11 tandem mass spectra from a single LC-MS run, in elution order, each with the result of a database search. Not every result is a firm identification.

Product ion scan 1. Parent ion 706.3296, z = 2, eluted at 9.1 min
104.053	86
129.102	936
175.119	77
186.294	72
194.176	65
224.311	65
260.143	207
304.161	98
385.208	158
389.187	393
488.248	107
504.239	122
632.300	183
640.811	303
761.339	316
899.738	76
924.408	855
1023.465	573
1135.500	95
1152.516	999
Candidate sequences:
- MKEVYEQAEER: 0.99
Elemental formula: C59H94N16O22S; Explained intensity: 76%; Precursor neutral mass: 1410.645 Da
Annotation: y(9) 1152.516; y(7) 924.408; y(8) 1023.465; b(3) 389.187; y(6) 761.339; y(10)++ 640.811; b(2) 260.143; y(5) 632.300; y(4) 504.239; b(4) 488.248; y(2) 304.161; y(9)-NH3 1135.500; immonium M 104.053; y(1) 175.119

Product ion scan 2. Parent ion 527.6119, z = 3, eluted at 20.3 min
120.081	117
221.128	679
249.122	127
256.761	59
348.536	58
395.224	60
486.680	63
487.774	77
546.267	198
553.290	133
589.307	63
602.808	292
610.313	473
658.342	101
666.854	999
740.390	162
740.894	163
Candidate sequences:
- TFLNMSRDELARK: 0.75
- TFLNMSREDLARK: 0.15
The fragments do not clearly separate these candidates.
Precursor neutral mass: 1579.814 Da
Annotation (top candidate): y(11)++ 666.854; a(2) 221.128; y(10)++ 610.313; y(12)++ isotope 740.894; y(12)++ 740.390; y(9)++ 553.290; b(2) 249.122; immonium F 120.081; y(11)-NH3++ 658.342; y(8)++ 487.774

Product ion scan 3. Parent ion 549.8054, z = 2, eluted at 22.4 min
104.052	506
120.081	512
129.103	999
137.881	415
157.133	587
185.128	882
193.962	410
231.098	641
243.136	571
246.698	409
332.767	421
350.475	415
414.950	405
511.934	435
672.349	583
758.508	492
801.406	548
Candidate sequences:
- LALELAEKPD: 0.90
Elemental formula: C49H83N11O17; Explained intensity: 35%; Precursor neutral mass: 1097.596 Da
Annotation: b(2) 185.128; y(2) 231.098; a(2) 157.133; y(6) 672.349; y(7) 801.406

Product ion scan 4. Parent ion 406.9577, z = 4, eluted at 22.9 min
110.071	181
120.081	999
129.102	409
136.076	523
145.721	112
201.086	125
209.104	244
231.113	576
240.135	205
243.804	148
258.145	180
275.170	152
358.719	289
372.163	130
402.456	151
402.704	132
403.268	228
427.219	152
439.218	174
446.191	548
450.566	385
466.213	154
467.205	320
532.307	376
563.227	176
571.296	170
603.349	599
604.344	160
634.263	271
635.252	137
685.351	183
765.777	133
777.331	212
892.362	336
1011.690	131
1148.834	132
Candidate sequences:
- QFAHYFDLAEKQK: 0.99
Elemental formula: C76H109N19O21; Explained intensity: 74%; Precursor neutral mass: 1623.802 Da
Annotation: immonium F 120.081; y(5) 603.349; b(7)-H2O++ 446.191; immonium Y 136.076; y(1)-H2O 129.102; y(11)+++ 450.566; y(4) 532.307; b(7)-NH3 892.362; b(4)-NH3 467.205; y(6)++ 358.719; int(AH) 209.104; y(3) 403.268; b(6)-NH3 777.331; immonium H 110.071; y(2)-NH3 258.145; int(HYFD) 563.227; y(9)++ 571.296; b(4)-H2O 466.213; y(2) 275.170; parent-H2O++++ 402.456; parent-NH3++++ 402.704; int(AHY) 372.163; int(AE) 201.086

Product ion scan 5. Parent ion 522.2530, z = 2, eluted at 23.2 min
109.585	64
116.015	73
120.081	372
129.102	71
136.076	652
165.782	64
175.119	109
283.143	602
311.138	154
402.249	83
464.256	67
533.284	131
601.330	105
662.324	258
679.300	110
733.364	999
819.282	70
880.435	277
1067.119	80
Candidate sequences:
- YFAEMLNR: 0.99
Elemental formula: C47H70N12O13S; Explained intensity: 84%; Precursor neutral mass: 1042.491 Da
Annotation: y(6) 733.364; immonium Y 136.076; a(2) 283.143; immonium F 120.081; y(7) 880.435; y(5) 662.324; b(2) 311.138; y(4) 533.284; y(1) 175.119; y(3) 402.249

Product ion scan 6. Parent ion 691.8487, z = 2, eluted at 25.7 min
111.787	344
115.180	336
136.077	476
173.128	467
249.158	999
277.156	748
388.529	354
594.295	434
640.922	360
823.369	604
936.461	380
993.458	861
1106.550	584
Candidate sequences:
- YLLGLDNGGTMTK: 0.90
Elemental formula: C60H99N15O20S; Explained intensity: 73%; Precursor neutral mass: 1381.683 Da
Annotation: a(2) 249.158; y(10) 993.458; b(2) 277.156; y(8) 823.369; y(11) 1106.550; immonium Y 136.077; y(6) 594.295; y(9) 936.461

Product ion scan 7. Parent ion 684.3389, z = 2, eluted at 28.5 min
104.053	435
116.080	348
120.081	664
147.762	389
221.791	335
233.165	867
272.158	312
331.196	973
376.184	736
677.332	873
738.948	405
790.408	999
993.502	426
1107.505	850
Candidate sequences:
- IFDAMLSQMPSK: 0.90
Elemental formula: C60H98N14O18S2; Explained intensity: 64%; Precursor neutral mass: 1366.663 Da
Annotation: y(7) 790.408; y(3) 331.196; a(2) 233.165; y(10) 1107.505; b(3) 376.184; immonium F 120.081; immonium M 104.053

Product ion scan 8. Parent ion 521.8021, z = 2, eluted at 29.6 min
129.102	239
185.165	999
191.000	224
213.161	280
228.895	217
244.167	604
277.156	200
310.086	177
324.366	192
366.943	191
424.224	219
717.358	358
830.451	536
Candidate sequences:
- VILYFYPK: 0.90
Elemental formula: C55H79N9O11; Explained intensity: 77%; Precursor neutral mass: 1041.590 Da
Annotation: a(2) 185.165; y(2) 244.167; y(6) 830.451; y(5) 717.358; b(2) 213.161; y(1)-H2O 129.102; int(LYF) 424.224; int(LY) 277.156

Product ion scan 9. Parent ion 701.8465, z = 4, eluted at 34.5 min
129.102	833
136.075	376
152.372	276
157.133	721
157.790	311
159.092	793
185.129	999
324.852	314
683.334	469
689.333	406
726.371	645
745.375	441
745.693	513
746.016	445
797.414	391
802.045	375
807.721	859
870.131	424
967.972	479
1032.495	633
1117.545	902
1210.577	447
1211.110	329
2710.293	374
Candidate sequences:
- IAAEWGLEDTDTKETYALAHELAEK: 0.90
Elemental formula: C124H190N30O44; Explained intensity: 60%; Precursor neutral mass: 2803.357 Da
Annotation: b(2) 185.129; y(20)++ 1117.545; y(1)-H2O 129.102; immonium W 159.092; a(2) 157.133; y(6) 726.371; y(18)++ 1032.495; y(17)++ 967.972; y(21)++ 1210.577; y(20)+++ 745.375; y(7) 797.414; immonium Y 136.075

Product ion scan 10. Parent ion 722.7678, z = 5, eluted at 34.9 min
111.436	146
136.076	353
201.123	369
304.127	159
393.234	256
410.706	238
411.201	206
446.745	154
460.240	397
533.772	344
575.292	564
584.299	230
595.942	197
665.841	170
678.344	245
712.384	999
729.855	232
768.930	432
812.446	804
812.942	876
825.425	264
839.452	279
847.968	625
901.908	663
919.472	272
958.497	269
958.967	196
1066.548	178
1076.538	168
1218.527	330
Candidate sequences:
- RVHPDNTVFTYQGDGDLASIGTAEIIHAAARGEK: 0.90
Elemental formula: C156H245N47O52; Explained intensity: 80%; Precursor neutral mass: 3608.803 Da
Annotation: y(14)++ 712.384; y(16)++ isotope 812.942; y(16)++ 812.446; b(16)++ 901.908; y(17)++ 847.968; b(10)-H2O++ 575.292; y(15)++ 768.930; b(8)++ 460.240; int(TV) 201.123; immonium Y 136.076; b(9)++ 533.772; y(8) 839.452; b(8) 919.472; b(3) 393.234; b(7)++ 410.706; b(12)++ 729.855; b(10)++ 584.299; b(9) 1066.548; b(11)++ 665.841; y(22)++ 1076.538

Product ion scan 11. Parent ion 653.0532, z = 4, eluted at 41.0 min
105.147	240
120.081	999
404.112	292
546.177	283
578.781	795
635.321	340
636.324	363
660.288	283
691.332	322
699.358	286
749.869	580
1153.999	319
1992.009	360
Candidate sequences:
- EGFDDIAESFTQICVAEKAHENR: 0.60
Precursor neutral mass: 2608.184 Da
Annotation: immonium F 120.081; y(10)++ 578.781; y(13)++ 749.869; y(11)++ 635.321; y(12)++ 699.358; b(5)-H2O 546.177

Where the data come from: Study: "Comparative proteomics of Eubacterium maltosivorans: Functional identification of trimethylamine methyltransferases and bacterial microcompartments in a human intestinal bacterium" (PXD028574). The sample was taken from Eubacterium maltosivorans. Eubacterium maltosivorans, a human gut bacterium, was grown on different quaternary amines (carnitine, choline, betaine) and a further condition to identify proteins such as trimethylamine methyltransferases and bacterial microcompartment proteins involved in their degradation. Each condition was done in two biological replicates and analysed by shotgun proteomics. Cell pellets were sonicated, reduced (DTT), denatured (urea), alkylated (acrylamide), cleaned up by PAC on speedbeads, trypsin-digested overnight; peptides analysed by nanoLC-MS/MS on an Orbitrap Exploris 480. Experimental condition: material: cells; medium: basal medium with 2.5 g/L peptone and 2.5 g/L yeast extract; treatment: carnitine; dose: 20 mM; time: late exponential phase. The proteins had been digested by trypsin. Precursors were fragmented using HCD; instrument: Orbitrap Exploris 480.